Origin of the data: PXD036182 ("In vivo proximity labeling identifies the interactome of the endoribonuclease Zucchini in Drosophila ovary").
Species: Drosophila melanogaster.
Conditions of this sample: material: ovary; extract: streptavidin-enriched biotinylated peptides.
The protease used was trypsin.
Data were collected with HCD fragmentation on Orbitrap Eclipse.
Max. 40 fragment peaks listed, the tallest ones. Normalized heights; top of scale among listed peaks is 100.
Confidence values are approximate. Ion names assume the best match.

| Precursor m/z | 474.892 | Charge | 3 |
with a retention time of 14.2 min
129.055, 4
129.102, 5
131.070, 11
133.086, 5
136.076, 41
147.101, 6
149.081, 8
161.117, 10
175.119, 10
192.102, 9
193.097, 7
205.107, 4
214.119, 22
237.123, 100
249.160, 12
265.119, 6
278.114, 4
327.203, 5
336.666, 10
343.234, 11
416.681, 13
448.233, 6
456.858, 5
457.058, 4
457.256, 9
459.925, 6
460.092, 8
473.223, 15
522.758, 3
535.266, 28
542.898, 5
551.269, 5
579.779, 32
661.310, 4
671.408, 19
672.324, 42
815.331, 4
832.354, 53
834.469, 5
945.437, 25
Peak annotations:
- y1, 175.119
- y3, 448.233
- y4, 535.266
- y5, 672.324
- y5^2+, 336.666
- y6, 832.354
- y6^2+, 416.681
- y7, 945.437
- y7^2+, 473.223
- y8^2+, 522.758
- y9^2+, 551.269
- y10^2+, 579.779
- y11^2+, 661.310
- b2, 265.119
- y6-NH3, 815.331
- a2, 237.123
- int(GGV), 214.119
- int(YGG), 278.114
- int(GGVL), 327.203
- Y immonium, 136.076
Rank 1: TYGGVLC[+57.0215]HSC[+57.0215]LR (99%)
Mods: carbamidomethylation on C7 and carbamidomethylation on C10
Monoisotopic mass: 1421.6544 Da
Explained intensity: 74%
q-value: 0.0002
Measured neutral mass: 1421.654 Da